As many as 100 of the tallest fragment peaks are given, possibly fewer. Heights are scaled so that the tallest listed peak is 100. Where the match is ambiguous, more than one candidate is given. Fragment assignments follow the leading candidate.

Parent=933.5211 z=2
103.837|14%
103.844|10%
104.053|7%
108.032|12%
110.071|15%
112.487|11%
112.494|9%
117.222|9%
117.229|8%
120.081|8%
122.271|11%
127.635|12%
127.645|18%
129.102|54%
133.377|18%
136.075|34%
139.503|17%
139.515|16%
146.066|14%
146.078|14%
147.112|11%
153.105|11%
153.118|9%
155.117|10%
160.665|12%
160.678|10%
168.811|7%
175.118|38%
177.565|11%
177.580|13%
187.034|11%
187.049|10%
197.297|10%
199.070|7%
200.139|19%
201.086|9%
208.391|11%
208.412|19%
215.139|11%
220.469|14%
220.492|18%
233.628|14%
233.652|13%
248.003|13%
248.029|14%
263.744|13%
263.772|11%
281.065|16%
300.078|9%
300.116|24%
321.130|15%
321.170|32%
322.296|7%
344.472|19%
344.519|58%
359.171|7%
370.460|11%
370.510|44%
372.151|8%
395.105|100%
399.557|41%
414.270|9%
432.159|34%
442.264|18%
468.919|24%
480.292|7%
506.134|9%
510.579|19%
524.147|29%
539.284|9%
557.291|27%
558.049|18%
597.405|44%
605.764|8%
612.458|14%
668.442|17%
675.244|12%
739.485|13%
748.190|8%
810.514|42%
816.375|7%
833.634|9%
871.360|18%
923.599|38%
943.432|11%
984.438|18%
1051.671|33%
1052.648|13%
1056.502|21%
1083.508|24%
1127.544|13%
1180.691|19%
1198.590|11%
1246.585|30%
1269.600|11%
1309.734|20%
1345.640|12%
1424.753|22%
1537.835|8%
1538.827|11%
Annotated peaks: 175.118 (y1) | 597.405 (y5) | 668.442 (y6) | 739.485 (y7) | 810.514 (y8) | 923.599 (y9) | 1051.671 (y10) | 1180.691 (y11) | 1309.734 (y12) | 1424.753 (y13) | 1537.835 (y14) | 200.139 (b2) | 442.264 (b4) | 557.291 (b5) | 943.432 (b8) | 1056.502 (b9) | 1127.544 (b10) | 1198.590 (b11) | 539.284 (b5-H2O) | 414.270 (a4) | 1538.827 (y14 isotope)
Possible peptides: {"KAEIDEEQLAAAPVIIR": "high, 99%"}
Modified residues: none
Elemental formula: C82H140N22O27
Calculated monoisotopic mass: 1865.0258 Da
Precursor error: +1.0 ppm
Intensity explained: 25%
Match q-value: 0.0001
Protein: Arginine--tRNA ligase (argS, Q8XCH2)
Neutral mass: 1865.028 Da
Stretches of unproven order: K1-A2, P13-I16

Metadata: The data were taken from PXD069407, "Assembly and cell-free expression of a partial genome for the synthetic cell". A multicistronic plasmid carrying several genes relevant to a synthetic cell, forming a partial minimal genome, was expressed in the recombinant PURE cell-free system. The sample: material: cell-free expression reaction (PURE system); time: 16 h at 37 °C; extract: tryptic digest. Protein digestion was performed with trypsin. Which instrument? Q Exactive.